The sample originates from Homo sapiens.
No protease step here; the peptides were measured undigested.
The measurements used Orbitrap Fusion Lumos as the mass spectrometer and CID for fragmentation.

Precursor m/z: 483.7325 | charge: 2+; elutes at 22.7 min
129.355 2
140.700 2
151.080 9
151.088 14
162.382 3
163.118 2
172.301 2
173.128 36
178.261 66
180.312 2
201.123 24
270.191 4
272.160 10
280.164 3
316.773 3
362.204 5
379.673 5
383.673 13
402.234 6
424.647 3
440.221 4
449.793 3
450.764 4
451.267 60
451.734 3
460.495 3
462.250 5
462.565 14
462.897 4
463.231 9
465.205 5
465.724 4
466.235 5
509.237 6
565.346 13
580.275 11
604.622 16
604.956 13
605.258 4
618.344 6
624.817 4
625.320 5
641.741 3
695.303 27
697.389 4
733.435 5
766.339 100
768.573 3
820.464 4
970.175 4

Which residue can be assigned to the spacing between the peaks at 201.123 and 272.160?
The gap comes to 71.037. The residue that fits is alanine (A), residue mass 71.037.

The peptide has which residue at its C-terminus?
K, lysine.

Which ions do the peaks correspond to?
y3 +SQK at 362.204 | y4 +M[Oxidation] at 509.237 | y5 +A at 580.275 | y6 +D at 695.303 | y7 +A at 766.339 | y7(2+) at 383.673 | b2 +SL at 201.123 | b3 +A at 272.160 | b6 +DAM[Oxidation] at 605.258 | a2 at 173.128 | p-64(2+) at 451.734

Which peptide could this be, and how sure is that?
SLADAM[Oxidation]SQK (0.99)

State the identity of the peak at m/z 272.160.
That peak, m/z 272.160, is b3: the first 3 residues (SLA), charge 1+.

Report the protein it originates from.
Signal transducer and activator of transcription 5B (STAT5B, P51692), residues 132 to 140.

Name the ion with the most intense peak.
At m/z 766.339: y7, corresponding to the last 7 residues (ADAMSQK), charge 1+.

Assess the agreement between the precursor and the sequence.
m/z (calc) = 483.7317; error = +1.7 ppm.